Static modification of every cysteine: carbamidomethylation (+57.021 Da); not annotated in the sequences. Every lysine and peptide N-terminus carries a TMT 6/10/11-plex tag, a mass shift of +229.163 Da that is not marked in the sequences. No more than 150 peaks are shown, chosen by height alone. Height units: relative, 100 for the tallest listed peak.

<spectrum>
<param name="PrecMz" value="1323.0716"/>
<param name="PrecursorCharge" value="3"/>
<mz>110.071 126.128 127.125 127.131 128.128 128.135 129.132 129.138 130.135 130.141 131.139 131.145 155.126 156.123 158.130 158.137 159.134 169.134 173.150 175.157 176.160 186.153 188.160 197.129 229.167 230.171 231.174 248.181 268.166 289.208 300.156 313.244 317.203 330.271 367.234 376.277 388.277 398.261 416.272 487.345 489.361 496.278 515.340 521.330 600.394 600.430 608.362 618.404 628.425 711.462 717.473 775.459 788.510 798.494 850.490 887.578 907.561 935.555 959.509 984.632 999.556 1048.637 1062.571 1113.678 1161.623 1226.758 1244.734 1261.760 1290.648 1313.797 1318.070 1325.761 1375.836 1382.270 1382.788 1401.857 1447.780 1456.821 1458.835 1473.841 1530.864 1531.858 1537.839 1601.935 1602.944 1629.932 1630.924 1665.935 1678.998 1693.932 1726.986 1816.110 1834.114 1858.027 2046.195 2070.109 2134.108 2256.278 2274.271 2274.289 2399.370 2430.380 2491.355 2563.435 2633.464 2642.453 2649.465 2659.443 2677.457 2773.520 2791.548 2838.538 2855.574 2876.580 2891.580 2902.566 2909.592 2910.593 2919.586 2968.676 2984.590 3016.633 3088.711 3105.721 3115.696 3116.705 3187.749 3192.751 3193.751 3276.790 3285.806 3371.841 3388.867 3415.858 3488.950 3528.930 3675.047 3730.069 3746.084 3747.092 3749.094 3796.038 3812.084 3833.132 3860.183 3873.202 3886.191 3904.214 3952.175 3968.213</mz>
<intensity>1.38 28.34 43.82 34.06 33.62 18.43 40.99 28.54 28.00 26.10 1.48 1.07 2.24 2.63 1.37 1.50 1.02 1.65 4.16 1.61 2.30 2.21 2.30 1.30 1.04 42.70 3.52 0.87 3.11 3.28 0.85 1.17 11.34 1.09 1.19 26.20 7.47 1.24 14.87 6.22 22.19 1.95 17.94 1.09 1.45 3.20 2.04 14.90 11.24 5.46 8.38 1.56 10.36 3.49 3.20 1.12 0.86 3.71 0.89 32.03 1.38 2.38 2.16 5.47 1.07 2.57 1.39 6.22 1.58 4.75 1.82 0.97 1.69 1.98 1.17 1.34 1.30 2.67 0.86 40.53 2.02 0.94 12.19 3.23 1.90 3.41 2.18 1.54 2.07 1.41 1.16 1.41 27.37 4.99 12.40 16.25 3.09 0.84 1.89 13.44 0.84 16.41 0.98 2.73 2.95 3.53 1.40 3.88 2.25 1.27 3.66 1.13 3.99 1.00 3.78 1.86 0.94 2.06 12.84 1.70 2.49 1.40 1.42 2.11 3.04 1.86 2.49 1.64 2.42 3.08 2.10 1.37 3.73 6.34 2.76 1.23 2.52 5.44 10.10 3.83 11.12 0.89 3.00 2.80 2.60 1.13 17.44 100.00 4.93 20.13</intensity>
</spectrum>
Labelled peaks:
- reporter, 127.125
- cleaved tag, 230.171
- reporter, 129.132
- b(12)-CH4SO, 1473.841
- reporter, 127.131
- reporter, 128.128
- y(7), 984.632
- reporter, 129.138
- reporter, 126.128
- reporter, 130.135
- y(12), 1834.114
- y(1), 376.277
- reporter, 130.141
- y(2), 489.361
- reporter, 128.135
- b(3), 515.340
- y(18), 2430.380
- b(18)-CH4SO, 2070.109
- y(3), 618.404
- b(2), 416.272
- y(16), 2274.289
- b(23)-CH4SO, 2919.586
- y(14), 2046.195
- b(12), 1537.839
- b(1), 317.203
- b(4), 628.425
- y(5), 788.510
- y(4), 717.473
- a(2), 388.277
- a(3), 487.345
- b(10)-CH4SO, 1261.760
- y(8), 1113.678
- b(5)-CH4SO, 711.462
- b(16)-CH4SO, 1858.027
- y(10), 1313.797
- y(22), 2855.574
- y(27)-CH4SO, 3388.867
- b(7)-CH4SO, 935.555
- y(20), 2642.453
- cleaved tag isotope, 231.174
- b(6)-CH4SO, 798.494
- b(14)-CH4SO, 1629.932
- a(1), 289.208
- a(4), 600.430
- internal-PVA, 268.166
- b(18), 2134.108
- b(25)-CH4SO, 3115.696
- y(9), 1226.758
- y(25) isotope, 3193.751
- b(8)-CH4SO, 1048.637
- b(21)-CH4SO, 2677.457
- b(14)-CH4SO isotope, 1630.924
- y(24), 3105.721
- b(27)-CH4SO, 3285.806
- internal-KYS, 608.362
- b(13)-CH4SO, 1530.864
- internal-PVAVE, 496.278
- b(25)-CH4SO isotope, 3116.705
- y(23), 2968.676
- internal-VP-CO, 169.134
- y(25), 3192.751
- b(5), 775.459
- a(14), 1665.935
- reporter, 131.139
- y(3)-H2O, 600.394
- y(24)-NH3, 3088.711
- b(14), 1693.932
- y(12)-H2O, 1816.110
- b(24)-CH4SO, 3016.633
- imm. H, 110.071
- b(7), 999.556
- internal-VP, 197.129
- b(2)-H2O, 398.261
- internal-PVAV, 367.234
- b(15)-CH4SO, 1726.986
- y(22)-NH3, 2838.538
- y(6), 887.578
- internal-KY, 521.330
- reporter, 131.145
- b(19), 2491.355
- b(10), 1325.761
- b(13)-CH4SO isotope, 1531.858
- y(11)-H2O, 1458.835
- internal-AVE, 300.156
- y(16)-H2O, 2256.278
Assignment: SVVLM(ox)SHLGRPDGVPMPDKYSLEPVAVELK
Conf.: very strong
Also possible: none in contention
Precursor mass error: -0.0 ppm
Matched intensity: 73%
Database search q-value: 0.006
Protein: Phosphoglycerate kinase 1 (PGK1, P00558)
Protein positions: 57-86
Protein's organism: Homo sapiens
Neutral mass: 3966.193 Da

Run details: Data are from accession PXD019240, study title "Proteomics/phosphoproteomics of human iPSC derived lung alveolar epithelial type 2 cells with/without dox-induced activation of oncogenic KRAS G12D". Taxonomy: Homo sapiens. The sample: strain: iPSC line with NKX2-1 GFP and SFTPC tdTomato reporters; material: iPSC-derived alveolar epithelial type 2 cells; genotype: doxycycline-inducible KRAS G12D in AAVS1; extract: whole proteome; tmt mix: doxycycline vs vehicle. Protein digestion was performed with trypsin. MS/MS acquired on Q Exactive HF-X. These are deconvoluted peaks, so an ion of higher charge, the precursor included, can appear at its 1+ m/z.